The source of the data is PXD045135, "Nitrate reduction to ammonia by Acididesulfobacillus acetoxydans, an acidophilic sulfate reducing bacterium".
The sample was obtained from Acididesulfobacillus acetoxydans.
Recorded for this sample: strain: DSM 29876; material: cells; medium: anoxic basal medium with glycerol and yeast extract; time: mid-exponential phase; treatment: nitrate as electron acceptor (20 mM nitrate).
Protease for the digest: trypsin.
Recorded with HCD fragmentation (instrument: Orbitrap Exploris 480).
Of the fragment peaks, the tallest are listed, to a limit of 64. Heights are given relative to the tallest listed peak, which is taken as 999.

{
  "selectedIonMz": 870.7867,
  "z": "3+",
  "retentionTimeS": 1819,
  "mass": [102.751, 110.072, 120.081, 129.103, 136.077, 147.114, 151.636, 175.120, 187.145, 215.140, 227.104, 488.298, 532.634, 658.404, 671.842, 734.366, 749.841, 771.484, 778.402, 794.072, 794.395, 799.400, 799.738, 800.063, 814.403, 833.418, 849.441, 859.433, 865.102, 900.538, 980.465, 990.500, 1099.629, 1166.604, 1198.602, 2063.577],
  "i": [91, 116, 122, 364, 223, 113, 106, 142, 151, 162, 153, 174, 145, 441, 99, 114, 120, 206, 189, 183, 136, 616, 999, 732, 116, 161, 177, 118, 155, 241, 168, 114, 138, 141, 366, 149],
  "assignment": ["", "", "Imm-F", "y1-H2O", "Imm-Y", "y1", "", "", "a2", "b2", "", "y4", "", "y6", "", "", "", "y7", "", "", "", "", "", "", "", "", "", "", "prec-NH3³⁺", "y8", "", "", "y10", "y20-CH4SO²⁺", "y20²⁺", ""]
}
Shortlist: {"LTPEM[+15.9949]EQFKYEVAQEIGIANRK": "probable"}
Chemical formula: C115H184N30O37S
Theoretical neutral mass: 2609.3159 Da
Precursor mass error: +8.5 ppm
Share of listed intensity explained: 38%
Cleavages seen: 7 of 21
From protein: Small acid-soluble spore protein, alpha/beta-type, conserved site (DEACI_0850, A0A8S0X0S5)
Location: 11-32